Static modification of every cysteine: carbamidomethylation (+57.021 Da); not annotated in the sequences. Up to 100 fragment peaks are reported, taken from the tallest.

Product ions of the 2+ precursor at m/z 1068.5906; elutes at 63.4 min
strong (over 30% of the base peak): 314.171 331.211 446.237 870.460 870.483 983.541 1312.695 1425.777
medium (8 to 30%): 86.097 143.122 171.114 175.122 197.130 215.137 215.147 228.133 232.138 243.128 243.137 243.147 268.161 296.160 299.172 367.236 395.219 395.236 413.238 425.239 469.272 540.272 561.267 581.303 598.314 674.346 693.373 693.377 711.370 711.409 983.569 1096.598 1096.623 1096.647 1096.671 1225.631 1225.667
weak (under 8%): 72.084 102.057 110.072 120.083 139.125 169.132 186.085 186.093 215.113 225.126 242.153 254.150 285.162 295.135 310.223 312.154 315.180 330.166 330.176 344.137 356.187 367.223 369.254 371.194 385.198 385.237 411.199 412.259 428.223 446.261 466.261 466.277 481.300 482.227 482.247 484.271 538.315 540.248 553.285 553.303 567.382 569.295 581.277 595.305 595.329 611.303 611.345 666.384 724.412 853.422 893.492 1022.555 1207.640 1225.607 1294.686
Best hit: EIAVANLLSELLPVLDDVGR
Probability: 0.99
Formula: C95H162N24O31; Intensity explained: 60%; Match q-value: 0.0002; Protein match: Protein GrpE (grpE, A0ABN8V5A9); Position in protein: 89-108; Protein's organism: Streptomyces globisporus; Order not fixed by the main ion series: E1-I2, P13-V14
Explained peaks: y1 = 175.122 | y2 = 232.138 | y3 = 331.211 | y4 = 446.237 | y5 = 561.267 | y6 = 674.346 | y8 = 870.460 | y9 = 983.541 | y10 = 1096.647 | y11 = 1225.667 | y12 = 1312.695 | y13 = 1425.777 | b2 = 243.137 | b3 = 314.171 | b4 = 413.238 | b5 = 484.271 | b6 = 598.314 | b7 = 711.409 | y2-NH3 = 215.113 | y4-H2O = 428.223 | y12-H2O = 1294.686 | b2-H2O = 225.126 | b3-H2O = 296.160 | b4-H2O = 395.236 | b5-H2O = 466.261 | b6-NH3 = 581.303 | b9-H2O = 893.492 | b10-H2O = 1022.555 | a2 = 215.137 | int. PV-CO = 169.132 | int. AV = 171.114 | int. AN = 186.085 | int. PV = 197.130 | int. NL = 228.133 | int. ANL = 299.172 | int. LSE-H2O = 312.154 | int. LSE = 330.166 | int. PVLD = 425.239 | L/I immonium = 86.097

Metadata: Species of origin: Streptomyces globisporus. Sample conditions: material: mycelium; setting: rhizosphere isolate of wild medicinal plants; medium: ISP-4 broth; time: 3 days growth; extract: intracellular proteins, tryptic digest. The sample was digested using trypsin. MS instrument: TripleTOF 5600.